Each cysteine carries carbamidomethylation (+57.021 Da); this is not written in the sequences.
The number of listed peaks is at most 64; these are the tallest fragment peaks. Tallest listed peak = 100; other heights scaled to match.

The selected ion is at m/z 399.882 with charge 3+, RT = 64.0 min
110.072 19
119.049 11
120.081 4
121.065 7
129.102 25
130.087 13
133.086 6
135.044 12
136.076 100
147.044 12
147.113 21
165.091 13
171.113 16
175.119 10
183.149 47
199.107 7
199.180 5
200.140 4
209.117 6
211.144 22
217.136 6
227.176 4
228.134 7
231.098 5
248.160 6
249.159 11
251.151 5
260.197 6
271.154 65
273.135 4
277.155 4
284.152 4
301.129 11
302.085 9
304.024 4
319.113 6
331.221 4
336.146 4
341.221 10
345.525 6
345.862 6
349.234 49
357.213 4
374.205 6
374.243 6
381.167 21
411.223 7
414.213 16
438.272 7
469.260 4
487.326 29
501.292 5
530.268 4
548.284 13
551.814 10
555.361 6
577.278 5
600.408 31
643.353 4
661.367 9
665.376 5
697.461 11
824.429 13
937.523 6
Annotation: 147.113 [y1], 248.160 [y2], 411.223 [y3], 548.284 [y4], 661.367 [y5], 824.429 [y6], 937.523 [y7], 469.260 [y7^2], 345.525 [y8^3], 374.205 [b3], 129.102 [y1-18], 130.087 [y1-17], 530.268 [y4-18], 643.353 [y5-18], 414.213 [internal YLH], 577.278 [internal YLHY], 110.072 [imm. H], 136.076 [imm. Y], 345.862 [y8^3 13C]
Top candidate: YPLYLHYTK, 99%
PTMs: none | Formula: C60H84N12O14 | Share of listed intensity explained: 35% | Backbone bonds with an ion: 8 of 8 | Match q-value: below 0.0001

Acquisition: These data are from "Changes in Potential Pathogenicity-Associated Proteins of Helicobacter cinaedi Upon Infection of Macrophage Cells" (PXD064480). Species of origin: Helicobacter cinaedi CCUG 18818 = ATCC BAA-847. The protein sample was treated with trypsin for digestion. MS/MS acquired on Q Exactive HF.